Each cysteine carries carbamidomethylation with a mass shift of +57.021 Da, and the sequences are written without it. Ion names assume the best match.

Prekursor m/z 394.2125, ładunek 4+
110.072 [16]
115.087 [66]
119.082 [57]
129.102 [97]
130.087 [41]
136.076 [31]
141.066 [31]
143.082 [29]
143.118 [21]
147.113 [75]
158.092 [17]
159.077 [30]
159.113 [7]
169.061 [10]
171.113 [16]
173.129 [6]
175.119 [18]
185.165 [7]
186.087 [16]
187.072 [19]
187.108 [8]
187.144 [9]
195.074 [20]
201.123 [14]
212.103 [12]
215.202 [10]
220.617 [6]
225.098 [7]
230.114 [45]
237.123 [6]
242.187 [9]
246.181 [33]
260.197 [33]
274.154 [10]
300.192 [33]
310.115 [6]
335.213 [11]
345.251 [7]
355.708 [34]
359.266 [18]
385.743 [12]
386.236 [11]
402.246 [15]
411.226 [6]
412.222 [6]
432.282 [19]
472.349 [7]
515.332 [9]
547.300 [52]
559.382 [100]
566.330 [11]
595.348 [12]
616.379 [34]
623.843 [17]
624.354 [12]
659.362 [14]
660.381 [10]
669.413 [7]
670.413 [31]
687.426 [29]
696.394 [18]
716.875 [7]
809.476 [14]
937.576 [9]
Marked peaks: 147.11 = y1 +K, 246.18 = y2 +V, 345.25 = y3 +V, 173.13 = y3 2+, 432.28 = y4 +S, 595.35 = y5 +Y, 696.39 = y6 +T, 809.48 = y7 +I, 937.58 = y8 +K, 566.33 = y10 2+ +GH, 623.84 = y11 2+ +D, 659.36 = y12 2+ +A, 143.08 = b2 +AA, 129.10 = y1-H2O, 130.09 = y1-NH3, 115.09 = a2, 310.12 = internal DGH, 110.07 = H immonium, 136.08 = Y immonium
Likeliest peptide: AANADGHKITYSVVK
Probability correct: 0.90
Share of listed intensity explained: 37%
Backbone bonds with an ion: 12 of 14
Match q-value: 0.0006
From protein: V-type proton ATPase catalytic subunit A (LOC100842214, I1GVU2)
Residues: 559-573
Organism: Brachypodium distachyon
Observed mass: 1572.821 Da
Stretches of unproven order: G6-H7

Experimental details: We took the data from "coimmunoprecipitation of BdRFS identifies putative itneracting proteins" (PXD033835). Sample from Brachypodium distachyon. Recorded for this sample: material: leaf; health: healthy; extract: co-immunoprecipitation eluate, in-gel trypsin digest. Digestion protease: trypsin. The peptide ions were fragmented by HCD; the mass spectrometer was Q Exactive HF.